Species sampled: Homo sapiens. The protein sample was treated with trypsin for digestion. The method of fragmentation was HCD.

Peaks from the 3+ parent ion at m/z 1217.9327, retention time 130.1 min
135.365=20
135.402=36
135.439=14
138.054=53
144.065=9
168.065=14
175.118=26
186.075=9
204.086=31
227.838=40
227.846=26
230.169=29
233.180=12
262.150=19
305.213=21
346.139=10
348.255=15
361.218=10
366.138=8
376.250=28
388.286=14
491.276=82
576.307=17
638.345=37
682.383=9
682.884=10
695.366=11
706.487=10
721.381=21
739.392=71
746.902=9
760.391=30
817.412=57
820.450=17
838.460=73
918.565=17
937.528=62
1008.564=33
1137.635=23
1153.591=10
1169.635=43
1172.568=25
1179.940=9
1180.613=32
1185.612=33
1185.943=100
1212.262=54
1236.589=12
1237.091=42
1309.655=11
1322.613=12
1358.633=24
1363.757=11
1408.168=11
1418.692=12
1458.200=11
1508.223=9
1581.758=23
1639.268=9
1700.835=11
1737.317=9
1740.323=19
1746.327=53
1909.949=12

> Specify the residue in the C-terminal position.
Arginine, symbol R.

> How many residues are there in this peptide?
Peptide length = 32 residues.

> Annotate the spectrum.
y1+ = 175.12, y2+ = 262.15, y3+ = 361.22, y6+ = 576.31, y8+ = 760.39, y9+ = 817.41, y11+ = 1363.76, y11++ = 682.38, y12++ = 746.90, y17+ = 1909.95, y23++ = 1236.59, y25++ = 1322.61, b1+ = 376.25, b2+ = 491.28, b3+ = 638.35, b4+ = 739.39, b5+ = 838.46, b6+ = 937.53, b7+ = 1008.56, b9+ = 1180.61, b10+ = 1309.66, b4-H2O+ = 721.38, b5-H2O+ = 820.45, a1+ = 348.26, precursor-NH3+++ = 1212.26, intact tag = 305.21, y11++ isotope = 682.88

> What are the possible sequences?
[TMTpro]-ADFTVVAGDEGSSTTGGSSEENK[TMTpro]GPSGSAVSR
Certainty: high, 99%

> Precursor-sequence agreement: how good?
With a calculated m/z of 1217.9337, the error comes to -0.8 ppm.

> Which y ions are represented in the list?
y1, y2, y3, y6, y8, y9, y11, y12, y17, y23 and y25.

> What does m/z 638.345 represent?
That peak, m/z 638.345, is b3+: the first 3 residues (ADF), charge 1+.

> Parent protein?
DNA ligase 3 (LIG3, P49916), residues 836 to 867.